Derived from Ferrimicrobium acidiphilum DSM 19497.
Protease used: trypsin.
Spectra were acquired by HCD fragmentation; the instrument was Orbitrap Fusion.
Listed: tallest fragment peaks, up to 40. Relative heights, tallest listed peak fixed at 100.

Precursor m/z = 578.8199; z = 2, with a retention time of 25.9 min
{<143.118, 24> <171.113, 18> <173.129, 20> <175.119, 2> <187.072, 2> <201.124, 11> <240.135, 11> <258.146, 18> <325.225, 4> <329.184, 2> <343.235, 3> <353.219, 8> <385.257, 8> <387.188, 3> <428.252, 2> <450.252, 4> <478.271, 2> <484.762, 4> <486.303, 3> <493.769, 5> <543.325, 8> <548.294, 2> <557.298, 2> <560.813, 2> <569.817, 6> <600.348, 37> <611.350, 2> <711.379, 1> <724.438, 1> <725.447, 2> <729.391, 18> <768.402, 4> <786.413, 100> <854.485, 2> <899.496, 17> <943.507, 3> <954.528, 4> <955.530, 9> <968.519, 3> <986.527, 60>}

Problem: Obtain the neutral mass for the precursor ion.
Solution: The calculation (m/z − 1.00728) × 2 returns 1155.625 Da.

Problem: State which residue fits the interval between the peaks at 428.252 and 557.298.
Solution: Between the peaks lies a gap of 129.046, matching glutamate (E), for which the residue mass is 129.043.

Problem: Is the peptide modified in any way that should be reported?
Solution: Negative.

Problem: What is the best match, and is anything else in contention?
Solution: AVSLGEGGTPLR
Probability: 99%

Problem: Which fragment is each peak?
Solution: 143.118: a2, 171.113: b2, 173.129: int SL-CO, 175.119: y1, 187.072: int GE, 201.124: int SL, 240.135: b3-H2O, 258.146: b3, 353.219: b4-H2O, 385.257: y3, 387.188: int SLGE, 428.252: b5, 450.252: y9 2+, 484.762: y10-H2O 2+, 486.303: y4, 493.769: y10 2+, 543.325: y5, 557.298: b6, 569.817: p-H2O 2+, 600.348: y6, 711.379: y7-H2O, 729.391: y7, 768.402: y8-H2O, 786.413: y8, 899.496: y9, 968.519: y10-H2O, 986.527: y10